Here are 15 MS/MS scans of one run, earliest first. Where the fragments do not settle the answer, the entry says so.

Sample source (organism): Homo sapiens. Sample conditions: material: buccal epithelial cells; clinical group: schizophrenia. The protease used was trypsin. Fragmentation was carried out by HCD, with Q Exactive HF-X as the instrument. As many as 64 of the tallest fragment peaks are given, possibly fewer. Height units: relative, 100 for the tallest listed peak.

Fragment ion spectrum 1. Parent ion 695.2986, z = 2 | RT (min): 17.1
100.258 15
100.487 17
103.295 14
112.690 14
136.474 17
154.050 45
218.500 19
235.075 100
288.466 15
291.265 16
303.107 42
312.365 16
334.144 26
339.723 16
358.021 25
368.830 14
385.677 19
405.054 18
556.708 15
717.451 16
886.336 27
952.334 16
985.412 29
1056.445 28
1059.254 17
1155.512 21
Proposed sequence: SM[Oxidation]VAVM[Dioxidation]DSDTTGK (very low)
Interpreted peaks: 235.08 -> b_2, 334.14 -> b_3, 886.34 -> y_8, 985.41 -> y_9, 1056.45 -> y_10, 1155.51 -> y_11

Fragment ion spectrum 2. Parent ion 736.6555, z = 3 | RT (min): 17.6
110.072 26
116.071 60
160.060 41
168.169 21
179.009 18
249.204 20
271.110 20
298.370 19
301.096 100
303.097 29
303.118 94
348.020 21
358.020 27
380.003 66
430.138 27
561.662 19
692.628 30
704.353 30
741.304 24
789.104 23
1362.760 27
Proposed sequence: M[Dioxidation]HEGDEGPGHHHKPGLGEGTP (low)
Interpreted peaks: 110.07 -> imm(H), 116.07 -> y_1, 301.10 -> b_2, 430.14 -> b_3, 741.30 -> b_13^2

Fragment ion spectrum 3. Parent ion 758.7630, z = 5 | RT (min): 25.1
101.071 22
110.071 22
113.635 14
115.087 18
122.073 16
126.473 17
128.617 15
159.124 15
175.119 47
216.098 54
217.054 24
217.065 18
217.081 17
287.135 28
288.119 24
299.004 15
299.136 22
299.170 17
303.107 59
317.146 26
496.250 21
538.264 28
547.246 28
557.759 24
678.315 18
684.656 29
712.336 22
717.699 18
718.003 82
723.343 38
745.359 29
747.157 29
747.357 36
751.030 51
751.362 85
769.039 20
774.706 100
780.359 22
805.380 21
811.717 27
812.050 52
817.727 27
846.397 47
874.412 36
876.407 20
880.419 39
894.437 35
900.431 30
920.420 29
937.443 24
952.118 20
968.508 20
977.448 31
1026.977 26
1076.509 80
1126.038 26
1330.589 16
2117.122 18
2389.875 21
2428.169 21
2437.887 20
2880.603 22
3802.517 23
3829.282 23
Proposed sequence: GTEIHGQGRSQTSQAVTGGHTQIQAGSHTETVEQDR isolated at M+1 (very low); or GTEIHGQGRSQ[Deamidated]TSQAVTGGHTQIQAGSHTETVEQDR (very low); or GTEIHGQGRSQTSQ[Deamidated]AVTGGHTQIQAGSHTETVEQDR (very low); or GTEIHGQ[Deamidated]GRSQTSQAVTGGHTQIQAGSHTETVEQDR (very low)
Either deamidation, or the instrument picked a heavier isotope.
Interpreted peaks for the first candidate: 101.07 -> imm(Q), 110.07 -> imm(H), 175.12 -> y_1, 216.10 -> int(TGG), 287.14 -> int(SQA), 288.12 -> b_3, 299.14 -> int(SQT-H2O), 299.17 -> int(QAV), 317.15 -> int(SQT), 538.26 -> b_5, 547.25 -> y_4, 557.76 -> y_9^2, 718.00 -> y_20^3, 723.34 -> b_7, 747.16 -> y_35^5, 747.36 -> y_6, 751.03 -> y_21^3, 751.36 -> y_21^3 iso1, 774.71 -> y_22^3, 780.36 -> b_8, 846.40 -> y_24^3, 876.41 -> y_7, 900.43 -> y_16^2, 977.45 -> y_8, 1076.51 -> y_20^2, 1126.04 -> y_21^2

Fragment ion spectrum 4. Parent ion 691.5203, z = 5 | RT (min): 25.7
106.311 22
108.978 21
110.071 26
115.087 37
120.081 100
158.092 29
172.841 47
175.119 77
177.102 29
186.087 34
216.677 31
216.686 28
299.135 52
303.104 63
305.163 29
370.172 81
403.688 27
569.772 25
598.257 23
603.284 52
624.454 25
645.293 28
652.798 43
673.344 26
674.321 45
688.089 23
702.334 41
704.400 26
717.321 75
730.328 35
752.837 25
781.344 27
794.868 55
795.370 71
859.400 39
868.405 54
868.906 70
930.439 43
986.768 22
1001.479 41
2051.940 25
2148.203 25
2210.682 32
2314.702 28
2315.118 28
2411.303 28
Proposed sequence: FGQGAHHAAGQAGNEAGRFGQGAHHAAGQAGNEAGR isolated at M+1 (low); or FGQGAHHAAGQAGNEAGRFGQ[Deamidated]GAHHAAGQAGNEAGR (very low); or FGQGAHHAAGQAGN[Deamidated]EAGRFGQGAHHAAGQAGNEAGR (very low)
Either deamidation, or the instrument picked a heavier isotope.
Interpreted peaks for the first candidate: 110.07 -> imm(H), 120.08 -> imm(F), 158.09 -> y_1-NH3, 175.12 -> y_1, 177.10 -> a_2, 186.09 -> int(GQ), 305.16 -> a_3, 403.69 -> b_8^2, 569.77 -> y_12^2, 603.28 -> y_6, 652.80 -> b_14^2, 674.32 -> y_7, 702.33 -> y_15^2, 717.32 -> b_15^2, 752.84 -> b_16^2, 781.34 -> b_17^2, 794.87 -> y_17^2, 795.37 -> y_17^2 iso1, 859.40 -> y_9, 868.41 -> y_18^2, 868.91 -> y_18^2 iso1, 930.44 -> y_10, 1001.48 -> y_11

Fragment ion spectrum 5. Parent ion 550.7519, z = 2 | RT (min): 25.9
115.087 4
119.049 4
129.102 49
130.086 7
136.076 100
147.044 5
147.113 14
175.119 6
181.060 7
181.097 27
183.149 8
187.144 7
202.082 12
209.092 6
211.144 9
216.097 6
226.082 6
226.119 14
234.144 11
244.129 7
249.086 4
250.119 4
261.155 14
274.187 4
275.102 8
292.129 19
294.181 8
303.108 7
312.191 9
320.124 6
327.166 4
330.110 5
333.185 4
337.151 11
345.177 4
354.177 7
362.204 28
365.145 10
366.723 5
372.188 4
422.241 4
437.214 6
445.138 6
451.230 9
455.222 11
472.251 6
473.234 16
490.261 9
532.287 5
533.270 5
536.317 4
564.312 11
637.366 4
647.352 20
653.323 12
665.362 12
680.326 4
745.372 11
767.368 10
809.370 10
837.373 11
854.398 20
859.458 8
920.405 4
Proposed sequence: YQEAM[Oxidation]DISK (moderate)
Interpreted peaks: 129.10 -> y_1-H2O, 130.09 -> y_1-NH3, 136.08 -> imm(Y), 147.11 -> y_1, 234.14 -> y_2, 275.10 -> b_2-NH3, 292.13 -> b_2, 680.33 -> y_6, 745.37 -> y_7-CH4SO, 809.37 -> y_7, 920.41 -> y_8-NH3

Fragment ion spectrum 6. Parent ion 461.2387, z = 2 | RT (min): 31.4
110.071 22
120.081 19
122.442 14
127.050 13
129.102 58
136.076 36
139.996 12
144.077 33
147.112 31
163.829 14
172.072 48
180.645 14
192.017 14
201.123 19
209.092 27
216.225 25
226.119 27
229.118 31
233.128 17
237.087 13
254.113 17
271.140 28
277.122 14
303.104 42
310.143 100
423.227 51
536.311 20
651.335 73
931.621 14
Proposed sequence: NGVDLLM[Dioxidation]K (high)
Chemical formula: C38H68N10O14S
Calculated mass: 920.4637 Da
Cleavages seen: 6 of 7
Interpreted peaks: 129.10 -> y_1-H2O, 144.08 -> a_2, 147.11 -> y_1, 172.07 -> b_2, 201.12 -> int(DL-CO), 229.12 -> int(DL), 254.11 -> b_3-NH3, 271.14 -> b_3, 277.12 -> int(LM[Dioxidation]), 310.14 -> y_2, 423.23 -> y_3, 536.31 -> y_4, 651.34 -> y_5

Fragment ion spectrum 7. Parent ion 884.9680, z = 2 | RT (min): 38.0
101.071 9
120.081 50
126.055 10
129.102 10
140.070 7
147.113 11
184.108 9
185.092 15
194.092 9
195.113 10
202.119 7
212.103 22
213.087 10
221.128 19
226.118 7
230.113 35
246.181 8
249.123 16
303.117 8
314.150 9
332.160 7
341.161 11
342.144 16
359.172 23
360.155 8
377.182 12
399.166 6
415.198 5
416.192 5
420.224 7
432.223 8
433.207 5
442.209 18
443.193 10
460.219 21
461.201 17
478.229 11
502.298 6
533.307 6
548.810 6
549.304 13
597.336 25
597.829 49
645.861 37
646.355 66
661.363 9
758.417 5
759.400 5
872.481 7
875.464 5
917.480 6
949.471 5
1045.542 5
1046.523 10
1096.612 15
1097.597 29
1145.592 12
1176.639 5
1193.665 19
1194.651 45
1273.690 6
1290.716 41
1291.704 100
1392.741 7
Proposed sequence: QTFTPPPQLQQ[Deamidated]QQVK (low); or QTFTPPPQLQ[Deamidated]QQQVK (low)
These differ only in where the modification sits.
Interpreted peaks for the first candidate: 101.07 -> a_1, 120.08 -> imm(F), 129.10 -> y_1-H2O, 147.11 -> y_1, 195.11 -> int(PP), 202.12 -> a_2, 212.10 -> b_2-H2O, 213.09 -> b_2-NH3, 221.13 -> int(TF-CO), 226.12 -> int(PQ), 230.11 -> b_2, 246.18 -> y_2, 249.12 -> int(TF), 359.17 -> b_3-H2O, 360.16 -> b_3-NH3, 377.18 -> b_3, 420.22 -> int(PPPQ), 460.22 -> b_4-H2O, 461.20 -> b_4-NH3, 478.23 -> b_4, 502.30 -> y_4, 533.31 -> int(PPPQL), 549.30 -> y_9^2, 597.83 -> y_10^2, 646.36 -> y_11^2, 661.36 -> int(PPPQLQ), 759.40 -> y_6, 872.48 -> y_7, 1097.60 -> y_9, 1194.65 -> y_10, 1291.70 -> y_11, 1392.74 -> y_12

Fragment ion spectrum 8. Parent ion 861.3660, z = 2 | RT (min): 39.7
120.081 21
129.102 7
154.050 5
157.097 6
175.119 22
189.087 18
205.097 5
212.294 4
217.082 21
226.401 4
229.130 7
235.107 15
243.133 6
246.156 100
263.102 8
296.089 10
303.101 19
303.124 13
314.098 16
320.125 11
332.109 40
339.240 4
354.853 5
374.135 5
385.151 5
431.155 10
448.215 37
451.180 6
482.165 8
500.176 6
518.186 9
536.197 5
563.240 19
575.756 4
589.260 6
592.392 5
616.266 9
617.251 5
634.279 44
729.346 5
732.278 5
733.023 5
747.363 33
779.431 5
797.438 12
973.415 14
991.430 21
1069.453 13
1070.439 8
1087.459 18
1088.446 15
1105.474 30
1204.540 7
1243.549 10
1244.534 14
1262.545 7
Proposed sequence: SED[Dehydrated]FGVNEDLADSDAR (low); or SEDFGVNED[Dehydrated]LADSDAR (very low)
These differ only in where the modification sits.
Interpreted peaks for the first candidate: 120.08 -> imm(F), 129.10 -> int(GV-CO), 157.10 -> int(GV), 175.12 -> y_1, 189.09 -> a_2, 205.10 -> int(FG), 217.08 -> b_2, 229.13 -> y_2-NH3, 246.16 -> y_2, 296.09 -> b_3-H2O, 314.10 -> b_3, 374.14 -> int(ED[Dehydrated]F), 431.16 -> int(ED[Dehydrated]FG), 448.22 -> y_4, 500.18 -> b_5-H2O, 518.19 -> b_5, 563.24 -> y_5, 589.26 -> a_6, 616.27 -> y_6-H2O, 617.25 -> b_6, 634.28 -> y_6, 729.35 -> y_7-H2O, 747.36 -> y_7, 973.42 -> y_9-H2O, 991.43 -> y_9, 1070.44 -> b_10-H2O, 1087.46 -> y_10-H2O, 1088.45 -> b_10, 1105.47 -> y_10, 1204.54 -> y_11, 1243.55 -> y_12-H2O, 1244.53 -> y_12-NH3

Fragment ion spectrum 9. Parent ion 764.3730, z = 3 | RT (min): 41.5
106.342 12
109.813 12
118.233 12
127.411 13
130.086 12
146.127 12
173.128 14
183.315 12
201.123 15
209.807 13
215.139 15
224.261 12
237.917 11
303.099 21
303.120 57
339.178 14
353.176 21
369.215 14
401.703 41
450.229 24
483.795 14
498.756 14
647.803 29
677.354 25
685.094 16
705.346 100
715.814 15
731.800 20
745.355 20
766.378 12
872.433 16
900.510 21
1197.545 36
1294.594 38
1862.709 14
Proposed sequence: RQSWFPPPPPGYNASSSTGTR isolated at M+1 (high)
Chemical formula: C102H148N30O31
Calculated mass: 2289.0927 Da
Cleavages seen: 5 of 20
Interpreted peaks: 353.18 -> b_5^2, 401.70 -> b_6^2, 450.23 -> b_7^2, 498.76 -> b_8^2, 647.80 -> y_13^2, 677.35 -> a_5, 705.35 -> b_5, 1197.55 -> y_12, 1294.59 -> y_13

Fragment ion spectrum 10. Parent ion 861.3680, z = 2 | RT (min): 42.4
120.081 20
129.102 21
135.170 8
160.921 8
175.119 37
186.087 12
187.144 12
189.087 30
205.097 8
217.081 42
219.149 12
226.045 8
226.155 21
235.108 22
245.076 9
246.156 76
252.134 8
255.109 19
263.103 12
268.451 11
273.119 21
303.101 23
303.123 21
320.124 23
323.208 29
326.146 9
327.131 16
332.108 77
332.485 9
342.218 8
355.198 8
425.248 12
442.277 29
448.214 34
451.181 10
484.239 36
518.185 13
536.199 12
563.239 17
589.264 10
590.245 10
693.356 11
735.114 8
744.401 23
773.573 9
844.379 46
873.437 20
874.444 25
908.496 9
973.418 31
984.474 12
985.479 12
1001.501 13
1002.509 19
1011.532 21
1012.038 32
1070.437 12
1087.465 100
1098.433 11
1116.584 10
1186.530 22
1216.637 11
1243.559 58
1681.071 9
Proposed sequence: SEDFGVNED[Dehydrated]LADSDAR (low); or SEDFGVNEDLAD[Dehydrated]SDAR (very low)
These differ only in where the modification sits.
Interpreted peaks for the first candidate: 120.08 -> imm(F), 175.12 -> y_1, 189.09 -> a_2, 205.10 -> int(FG), 217.08 -> b_2, 235.11 -> int(DF-CO), 245.08 -> int(ED), 246.16 -> y_2, 263.10 -> int(DF), 320.12 -> int(DFG), 332.11 -> b_3, 448.21 -> y_4, 518.19 -> b_5-H2O, 536.20 -> b_5, 563.24 -> y_5, 844.38 -> y_8, 973.42 -> y_9, 1070.44 -> b_10-H2O, 1087.47 -> y_10, 1186.53 -> y_11, 1243.56 -> y_12

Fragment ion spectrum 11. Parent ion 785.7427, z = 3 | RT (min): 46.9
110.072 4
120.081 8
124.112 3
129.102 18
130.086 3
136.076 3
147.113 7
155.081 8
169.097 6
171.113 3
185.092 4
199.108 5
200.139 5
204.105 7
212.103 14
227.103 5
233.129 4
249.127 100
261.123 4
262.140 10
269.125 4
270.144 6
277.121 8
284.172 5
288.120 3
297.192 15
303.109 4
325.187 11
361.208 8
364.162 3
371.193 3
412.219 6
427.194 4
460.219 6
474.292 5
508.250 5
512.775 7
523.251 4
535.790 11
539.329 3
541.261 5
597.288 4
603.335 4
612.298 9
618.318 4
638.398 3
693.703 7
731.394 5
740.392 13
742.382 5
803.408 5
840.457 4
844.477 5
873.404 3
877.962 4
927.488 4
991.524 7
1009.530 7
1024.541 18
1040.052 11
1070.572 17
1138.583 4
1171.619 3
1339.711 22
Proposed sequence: M[Dioxidation]IPGGLSEAKPATPEIQEIVDK (high)
Chemical formula: C102H171N25O36S
Calculated mass: 2354.2039 Da
Cleavages seen: 13 of 21
Interpreted peaks: 129.10 -> y_1-H2O, 130.09 -> y_1-NH3, 147.11 -> y_1, 155.08 -> int(PG), 169.10 -> int(PA), 171.11 -> int(GL), 199.11 -> int(TP), 200.14 -> int(AK), 212.10 -> int(PGG), 227.10 -> int(PE), 249.13 -> a_2, 262.14 -> y_2, 270.14 -> int(PAT), 277.12 -> b_2, 288.12 -> int(SEA), 297.19 -> int(AKP), 325.19 -> int(IPGG), 361.21 -> y_3, 371.19 -> int(EIQ), 412.22 -> int(PGGLS), 474.29 -> y_4, 535.79 -> y_9^2, 541.26 -> int(PGGLSE), 597.29 -> int(PEIQE), 603.34 -> y_5, 693.70 -> y_20^3, 731.39 -> y_6, 844.48 -> y_7, 877.96 -> y_16^2, 991.52 -> y_19^2, 1040.05 -> y_20^2, 1070.57 -> y_9, 1171.62 -> y_10, 1339.71 -> y_12

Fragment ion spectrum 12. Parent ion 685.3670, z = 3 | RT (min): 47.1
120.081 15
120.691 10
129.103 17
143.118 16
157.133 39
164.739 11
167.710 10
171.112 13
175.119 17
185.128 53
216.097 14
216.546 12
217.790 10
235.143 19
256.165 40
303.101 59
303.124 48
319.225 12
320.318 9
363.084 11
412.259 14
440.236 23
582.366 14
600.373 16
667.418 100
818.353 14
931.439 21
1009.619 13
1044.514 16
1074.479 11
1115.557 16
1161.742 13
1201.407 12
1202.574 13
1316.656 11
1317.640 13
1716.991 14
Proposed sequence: ALAVAGGVVNSALYNVDAGHR (high)
Chemical formula: C89H144N28O28
Calculated mass: 2053.0705 Da
Cleavages seen: 7 of 20
Interpreted peaks: 157.13 -> a_2, 175.12 -> y_1, 185.13 -> b_2, 256.17 -> b_3, 440.24 -> y_4, 931.44 -> y_8, 1044.51 -> y_9, 1115.56 -> y_10

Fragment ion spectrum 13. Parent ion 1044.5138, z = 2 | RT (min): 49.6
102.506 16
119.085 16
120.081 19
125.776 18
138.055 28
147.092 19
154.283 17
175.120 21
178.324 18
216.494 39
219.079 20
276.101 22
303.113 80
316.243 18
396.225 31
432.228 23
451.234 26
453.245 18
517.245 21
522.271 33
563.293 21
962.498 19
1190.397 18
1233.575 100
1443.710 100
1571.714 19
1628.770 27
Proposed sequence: AM[Oxidation]AGLGQPLPQEELDAM[Dioxidation]IR (very low)
Interpreted peaks: 175.12 -> y_1, 219.08 -> b_2, 276.10 -> int(M[Oxidation]AG), 396.23 -> b_5-CH4SO, 451.23 -> y_3, 453.25 -> b_6-CH4SO, 517.25 -> b_6, 522.27 -> y_4, 1233.58 -> y_10, 1443.71 -> y_12, 1628.77 -> y_14

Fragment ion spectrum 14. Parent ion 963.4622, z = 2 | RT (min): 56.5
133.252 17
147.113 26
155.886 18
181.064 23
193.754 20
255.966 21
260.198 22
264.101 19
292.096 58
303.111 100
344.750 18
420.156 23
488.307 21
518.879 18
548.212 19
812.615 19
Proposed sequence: M[Dioxidation]QQQLDEYQELLDIK (low)
Interpreted peaks: 147.11 -> y_1, 260.20 -> y_2, 264.10 -> a_2, 292.10 -> b_2, 420.16 -> b_3, 488.31 -> y_4, 548.21 -> b_4

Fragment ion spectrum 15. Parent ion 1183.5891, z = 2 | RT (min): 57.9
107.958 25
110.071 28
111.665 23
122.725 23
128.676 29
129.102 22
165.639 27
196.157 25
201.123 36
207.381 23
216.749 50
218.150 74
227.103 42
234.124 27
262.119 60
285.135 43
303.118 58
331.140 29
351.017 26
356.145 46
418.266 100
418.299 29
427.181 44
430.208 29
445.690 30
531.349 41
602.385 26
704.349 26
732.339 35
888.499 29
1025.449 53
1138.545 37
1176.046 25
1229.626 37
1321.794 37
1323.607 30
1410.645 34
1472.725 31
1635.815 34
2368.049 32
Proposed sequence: NFSVFHYEIANSPEEAISLAK (high)
Chemical formula: C108H160N26O34
Calculated mass: 2365.1590 Da
Cleavages seen: 7 of 20
Interpreted peaks: 110.07 -> imm(H), 129.10 -> y_1-H2O, 201.12 -> y_2-NH3, 218.15 -> y_2, 234.12 -> a_2, 262.12 -> b_2, 331.14 -> b_3-H2O, 356.15 -> int(PEE), 418.27 -> y_4, 427.18 -> int(PEEA), 430.21 -> b_4-H2O, 531.35 -> y_5, 602.39 -> y_6, 704.35 -> a_6, 732.34 -> b_6, 1229.63 -> y_12